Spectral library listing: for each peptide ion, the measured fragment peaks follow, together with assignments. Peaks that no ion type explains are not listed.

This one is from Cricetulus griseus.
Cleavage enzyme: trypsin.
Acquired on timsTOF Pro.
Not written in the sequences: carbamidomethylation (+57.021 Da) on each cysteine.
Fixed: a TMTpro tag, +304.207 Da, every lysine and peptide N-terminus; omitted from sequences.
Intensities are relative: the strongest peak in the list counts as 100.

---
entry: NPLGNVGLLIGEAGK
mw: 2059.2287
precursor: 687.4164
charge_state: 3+
mass: [419.258, 451.313, 508.339, 579.376, 629.390, 708.416, 765.440, 772.461, 800.456, 878.525, 899.523, 939.508, 956.546, 991.606, 1041.632, 1052.604, 1069.627, 1182.698]
y: [42, 7, 46, 22, 47, 14, 82, 7, 100, 25, 30, 3, 85, 4, 6, 5, 27, 6]
ion: ["b1", "y1", "y2", "y3", "b3", "y4", "y5", "a5", "b5", "y6", "b6", "b7-NH3", "b7", "y7", "a8", "b8-NH3", "b8", "b9"]
Confidence: very strong, 99%

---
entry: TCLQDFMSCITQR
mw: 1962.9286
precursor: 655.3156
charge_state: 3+
mass: [120.081, 175.116, 303.176, 387.199, 404.229, 406.261, 517.305, 538.298, 548.280, 566.290, 651.379, 677.337, 679.371, 747.346, 764.368, 807.435, 895.411, 905.420, 922.464, 1042.485, 1157.505]
y: [100, 28, 3, 8, 4, 17, 9, 11, 7, 62, 19, 19, 25, 3, 64, 5, 32, 4, 26, 13, 13]
ion: ["imm. F", "y1", "y2", "y3-NH3", "y3", "b1", "y4", "a2", "b2-H2O", "b2", "a3", "y5", "b3", "y6-NH3", "y6", "b4", "y7", "b5-NH3", "b5", "y8", "y9"]
Confidence: very strong, 99%

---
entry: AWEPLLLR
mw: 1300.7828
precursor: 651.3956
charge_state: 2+
mass: [159.093, 175.117, 376.252, 534.326, 562.327, 594.397, 611.423, 663.377, 691.371, 740.467, 901.503, 926.558, 1014.591, 1301.784]
y: [100, 40, 12, 4, 13, 16, 65, 5, 50, 3, 15, 7, 3, 70]
ion: ["imm. W", "y1", "b1", "a2", "b2", "y5-NH3", "y5", "a3", "b3", "y6", "b5", "y7", "b6", "precursor"]
Confidence: very strong, 99%